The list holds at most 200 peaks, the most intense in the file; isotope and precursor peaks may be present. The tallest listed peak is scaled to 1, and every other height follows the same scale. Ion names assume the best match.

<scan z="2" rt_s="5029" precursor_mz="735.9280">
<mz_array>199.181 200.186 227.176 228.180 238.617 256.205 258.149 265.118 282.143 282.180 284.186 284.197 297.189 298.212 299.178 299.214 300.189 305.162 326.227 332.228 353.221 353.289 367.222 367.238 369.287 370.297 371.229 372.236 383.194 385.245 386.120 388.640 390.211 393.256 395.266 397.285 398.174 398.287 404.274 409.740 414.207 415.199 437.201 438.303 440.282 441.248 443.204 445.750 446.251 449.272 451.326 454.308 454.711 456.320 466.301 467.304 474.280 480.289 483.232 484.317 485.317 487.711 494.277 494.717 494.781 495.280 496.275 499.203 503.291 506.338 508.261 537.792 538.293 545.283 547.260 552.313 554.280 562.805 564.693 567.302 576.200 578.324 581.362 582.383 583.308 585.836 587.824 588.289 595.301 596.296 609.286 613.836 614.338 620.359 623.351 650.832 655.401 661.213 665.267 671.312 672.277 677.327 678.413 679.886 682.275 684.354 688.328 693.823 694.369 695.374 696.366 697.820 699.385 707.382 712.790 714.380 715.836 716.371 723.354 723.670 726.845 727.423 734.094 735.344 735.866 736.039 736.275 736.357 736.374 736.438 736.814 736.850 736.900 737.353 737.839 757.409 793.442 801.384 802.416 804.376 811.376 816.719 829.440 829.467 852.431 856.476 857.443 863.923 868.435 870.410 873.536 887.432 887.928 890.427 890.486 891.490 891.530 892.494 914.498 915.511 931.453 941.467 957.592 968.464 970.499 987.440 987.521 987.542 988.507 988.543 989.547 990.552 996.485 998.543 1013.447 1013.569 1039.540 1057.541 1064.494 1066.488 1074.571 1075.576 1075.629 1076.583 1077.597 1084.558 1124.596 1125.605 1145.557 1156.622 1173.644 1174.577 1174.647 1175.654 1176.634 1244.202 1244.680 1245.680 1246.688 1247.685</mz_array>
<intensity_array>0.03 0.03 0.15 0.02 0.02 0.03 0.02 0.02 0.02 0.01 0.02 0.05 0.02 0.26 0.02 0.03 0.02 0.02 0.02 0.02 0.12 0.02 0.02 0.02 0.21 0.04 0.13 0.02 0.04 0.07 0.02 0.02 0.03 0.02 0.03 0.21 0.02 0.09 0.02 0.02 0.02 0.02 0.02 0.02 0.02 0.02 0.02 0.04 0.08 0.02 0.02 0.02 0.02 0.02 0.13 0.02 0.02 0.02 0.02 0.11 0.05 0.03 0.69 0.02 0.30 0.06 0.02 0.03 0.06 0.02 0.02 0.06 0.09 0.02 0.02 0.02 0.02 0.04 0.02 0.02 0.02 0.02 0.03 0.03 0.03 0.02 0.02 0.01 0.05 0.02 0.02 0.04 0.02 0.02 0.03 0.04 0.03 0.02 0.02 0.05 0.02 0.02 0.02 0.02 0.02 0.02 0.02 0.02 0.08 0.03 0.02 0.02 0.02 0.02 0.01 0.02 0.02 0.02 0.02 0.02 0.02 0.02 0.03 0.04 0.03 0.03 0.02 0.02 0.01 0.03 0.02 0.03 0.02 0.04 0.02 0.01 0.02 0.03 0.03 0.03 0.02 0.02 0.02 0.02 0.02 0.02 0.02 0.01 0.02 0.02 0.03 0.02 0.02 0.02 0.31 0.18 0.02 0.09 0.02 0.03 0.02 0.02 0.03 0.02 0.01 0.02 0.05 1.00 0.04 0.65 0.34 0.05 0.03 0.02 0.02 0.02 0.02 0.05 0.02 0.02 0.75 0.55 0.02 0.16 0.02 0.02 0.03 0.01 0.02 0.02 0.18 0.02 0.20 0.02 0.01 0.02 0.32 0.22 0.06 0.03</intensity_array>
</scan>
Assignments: y3 +WFR 508.26 | y4 +S 595.30 | y5 +V 694.37 | y6 +V 793.44 | y7 +P 890.49 | y7^2+ 445.75 | y8 +P 987.54 | y8^2+ 494.28 | y9 +S 1074.57 | y9^2+ 537.79 | y10 +V 1173.64 | y11 +A 1244.68 | b2 +IL 227.18 | b3 +A 298.21 | b4 +V 397.29 | b5 +S 484.32 | b6 +P 581.36 | b7 +P 678.41 | y2-17 305.16 | y8-17 970.50 | y9-17 1057.54 | y10-17 1156.62 | y10-18^2+ 578.32 | y11-18^2+ 613.84 | b5-18 466.30 | a2 199.18 | a4 369.29 | a5 456.32 | p-17^2+ 727.42 | internal SPP 282.14 | internal LAV 284.20 | internal LAVS 371.23 | b2 isotope 228.18 | b3 isotope 299.21 | internal LAVS isotope 372.24 | b4 isotope 398.29 | b5-18 isotope 467.30 | b5 isotope 485.32 | y8^2+ isotope 494.78 | y8^2+ 2nd isotope 495.28 | y11-18^2+ isotope 614.34 | y5 isotope 695.37 | y7 isotope 891.49 | y7 2nd isotope 892.49 | y8 isotope 988.54 | y8 2nd isotope 989.55 | y8 3rd isotope 990.55 | y9 isotope 1075.58 | y9 2nd isotope 1076.58 | y10 isotope 1174.65 | y10 2nd isotope 1175.65 | y11 isotope 1245.68 | y11 2nd isotope 1246.69 | y11 3rd isotope 1247.69
Suggested sequence: ILAVSPPVVSWFR
Probability: 50%
Other contenders: IIAVSPPVVSWFR (50%)

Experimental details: Taxon: Adineta vaga. The sample: material: whole animal soluble protein extract. Enzyme used for proteolysis: trypsin. Instrument = timsTOF Pro.